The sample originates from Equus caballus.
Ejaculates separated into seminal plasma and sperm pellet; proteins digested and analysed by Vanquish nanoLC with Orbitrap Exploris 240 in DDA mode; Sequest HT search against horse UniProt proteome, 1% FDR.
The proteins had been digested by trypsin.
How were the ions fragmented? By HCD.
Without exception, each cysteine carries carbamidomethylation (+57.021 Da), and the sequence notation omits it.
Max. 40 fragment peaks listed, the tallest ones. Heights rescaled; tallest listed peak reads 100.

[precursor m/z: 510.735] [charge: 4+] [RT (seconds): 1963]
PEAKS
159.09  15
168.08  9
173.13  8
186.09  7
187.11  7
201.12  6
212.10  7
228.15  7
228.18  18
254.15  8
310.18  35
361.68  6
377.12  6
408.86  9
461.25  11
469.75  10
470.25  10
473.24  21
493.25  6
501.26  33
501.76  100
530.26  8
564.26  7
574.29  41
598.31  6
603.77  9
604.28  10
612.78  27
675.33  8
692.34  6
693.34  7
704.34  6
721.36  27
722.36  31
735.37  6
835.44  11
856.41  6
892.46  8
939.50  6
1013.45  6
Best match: ISWCSVT[Dehydrated]PNYDHHGAWK
Chance of being right: 0.20
Could also be: ISWCS[Dehydrated]VTPNYDHHGAWK - 0.15
Annotated peaks (first sequence): y10++ = 612.78; immonium W = 159.09; y4+ = 461.25; y10-H2O++ isotope = 604.28; y10+++ = 408.86; y10-H2O++ = 603.77; a2+ = 173.13; y9++ = 564.26; y6+ = 735.37; b2+ = 201.12; y8+ = 1013.45; y5+ = 598.31